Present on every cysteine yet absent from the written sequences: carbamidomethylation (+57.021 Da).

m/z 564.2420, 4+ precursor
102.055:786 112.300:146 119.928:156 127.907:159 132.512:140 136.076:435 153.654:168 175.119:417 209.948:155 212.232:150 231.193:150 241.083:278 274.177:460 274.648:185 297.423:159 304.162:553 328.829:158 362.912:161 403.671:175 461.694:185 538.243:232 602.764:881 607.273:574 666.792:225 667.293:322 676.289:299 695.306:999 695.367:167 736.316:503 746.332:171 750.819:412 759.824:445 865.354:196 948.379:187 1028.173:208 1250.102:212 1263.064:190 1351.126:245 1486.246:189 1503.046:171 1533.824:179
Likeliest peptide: KGEEYEEGQEDRQEQDER
Conf.: high
Modified residues: none
Elemental formula: C89H136N28O41
Calculated monoisotopic mass: 2252.9418 Da
Explained intensity: 61%
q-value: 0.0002
Taxon: Brugia malayi
Neutral mass: 2252.939 Da
Residues whose order the peaks leave open: K1-Y5, D11-Q13, E14-D16
Annotated peaks:
102.06 imm E
136.08 imm Y
175.12 y1
304.16 y2
461.69 b8++
538.24 y8++
602.76 y9++
607.27 b5
666.79 y10++
667.29 y10++ 13C
676.29 y5
695.31 y11++
736.32 b6
750.82 y12-H2O++
759.82 y12++
865.35 b7

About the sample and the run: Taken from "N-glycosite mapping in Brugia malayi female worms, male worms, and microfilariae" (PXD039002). The material is from Brugia malayi. Sample conditions: material: whole worms; time: adult male; treatment: PNGase F deglycosylation in 18O water; extract: total tryptic peptides (no enrichment). Proteolysis was carried out with trypsin. The data come from Q Exactive.